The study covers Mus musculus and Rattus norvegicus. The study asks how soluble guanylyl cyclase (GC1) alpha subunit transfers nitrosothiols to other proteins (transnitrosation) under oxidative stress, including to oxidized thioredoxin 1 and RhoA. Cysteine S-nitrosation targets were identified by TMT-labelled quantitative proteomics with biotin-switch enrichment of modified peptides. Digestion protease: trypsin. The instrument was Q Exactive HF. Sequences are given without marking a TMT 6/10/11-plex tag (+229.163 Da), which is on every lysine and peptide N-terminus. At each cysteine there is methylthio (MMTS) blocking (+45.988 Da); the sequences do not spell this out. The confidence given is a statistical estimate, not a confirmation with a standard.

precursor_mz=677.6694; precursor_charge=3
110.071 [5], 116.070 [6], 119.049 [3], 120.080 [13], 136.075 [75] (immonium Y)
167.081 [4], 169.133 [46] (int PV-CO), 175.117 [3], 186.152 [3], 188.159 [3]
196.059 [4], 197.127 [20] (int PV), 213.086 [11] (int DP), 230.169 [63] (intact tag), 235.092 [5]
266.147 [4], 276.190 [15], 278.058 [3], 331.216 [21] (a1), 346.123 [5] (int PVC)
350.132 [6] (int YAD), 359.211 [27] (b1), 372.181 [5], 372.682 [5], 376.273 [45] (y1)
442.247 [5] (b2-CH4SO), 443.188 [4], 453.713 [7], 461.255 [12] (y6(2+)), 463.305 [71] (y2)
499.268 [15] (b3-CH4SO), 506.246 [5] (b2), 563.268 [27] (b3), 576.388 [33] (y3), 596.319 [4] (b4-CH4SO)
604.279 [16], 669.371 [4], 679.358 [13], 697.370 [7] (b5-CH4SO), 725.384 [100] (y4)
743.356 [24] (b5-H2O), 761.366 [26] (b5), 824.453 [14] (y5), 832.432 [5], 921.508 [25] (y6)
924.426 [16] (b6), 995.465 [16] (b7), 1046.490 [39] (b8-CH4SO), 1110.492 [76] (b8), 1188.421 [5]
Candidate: EM(+15.99)GPTYADPVCLSK (99%)
Elemental formula: C82[13C]8H145N17[15N]2O27S3
Precursor mass error: -3.2 ppm
Explained intensity: 86%
Bonds covered: 12 of 13
Measured neutral mass: 2029.986 Da
Order taken from the database: P4-T5